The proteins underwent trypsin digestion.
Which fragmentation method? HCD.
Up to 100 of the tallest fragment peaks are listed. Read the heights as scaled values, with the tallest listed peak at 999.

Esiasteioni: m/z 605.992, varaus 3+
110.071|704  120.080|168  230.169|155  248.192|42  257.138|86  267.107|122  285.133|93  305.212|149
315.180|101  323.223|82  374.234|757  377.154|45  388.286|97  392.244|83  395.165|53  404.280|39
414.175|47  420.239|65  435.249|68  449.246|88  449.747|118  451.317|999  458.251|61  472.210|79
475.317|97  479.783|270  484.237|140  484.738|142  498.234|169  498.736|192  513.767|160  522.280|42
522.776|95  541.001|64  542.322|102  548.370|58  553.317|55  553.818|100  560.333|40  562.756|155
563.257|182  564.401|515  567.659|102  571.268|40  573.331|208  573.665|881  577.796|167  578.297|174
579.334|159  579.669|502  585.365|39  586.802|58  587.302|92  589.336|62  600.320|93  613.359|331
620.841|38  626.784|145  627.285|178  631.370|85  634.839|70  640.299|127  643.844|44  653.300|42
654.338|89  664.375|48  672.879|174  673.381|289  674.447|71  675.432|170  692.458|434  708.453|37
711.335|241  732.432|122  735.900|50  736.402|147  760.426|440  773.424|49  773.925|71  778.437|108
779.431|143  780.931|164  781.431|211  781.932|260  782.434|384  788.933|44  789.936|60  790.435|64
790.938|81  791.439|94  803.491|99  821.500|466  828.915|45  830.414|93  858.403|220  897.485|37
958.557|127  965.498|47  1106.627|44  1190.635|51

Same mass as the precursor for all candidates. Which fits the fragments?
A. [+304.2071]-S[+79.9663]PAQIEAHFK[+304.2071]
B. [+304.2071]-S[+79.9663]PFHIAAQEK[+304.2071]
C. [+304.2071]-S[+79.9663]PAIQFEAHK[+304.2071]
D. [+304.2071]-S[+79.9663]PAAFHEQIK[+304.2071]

[+304.2071]-S[+79.9663]PAAFHEQIK[+304.2071], listed as D. Count of matched b and y ions: 4 for A, 3 for B, 4 for C and 15 for D.

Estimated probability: 0.99
Assignments: 110.071 (imm H), 120.080 (imm F), 257.138 (FH-CO internal), 267.107 (HE internal), 285.133 (FH internal), 305.212 (tag ion), 377.154 (HEQ-H2O internal), 395.165 (HEQ internal), 414.175 (FHE internal), 449.246 (b6-H3PO4++), 451.317 (y1), 472.210 (b1), 479.783 (y5++), 498.234 (b6++), 498.736 (b6++ 13C), 513.767 (b7-H3PO4++), 542.322 (b3-H3PO4), 553.317 (y6++), 562.756 (b7++), 563.257 (b7++ 13C), 564.401 (y2), 573.331 (precursor-H3PO4+++), 577.796 (b8-H3PO4++), 578.297 (b8-H3PO4++ 13C), 600.320 (precursor-NH3+++), 613.359 (b4-H3PO4), 626.784 (b8++), 627.285 (b8++ 13C), 640.299 (b3), 653.300 (PAAFHE internal), 672.879 (y9++), 674.447 (y3-H2O), 675.432 (y3-NH3), 692.458 (y3), 711.335 (b4), 760.426 (b5-H3PO4), 803.491 (y4-H2O), 821.500 (y4), 830.414 (a5), 858.403 (b5), 897.485 (b6-H3PO4), 958.557 (y5)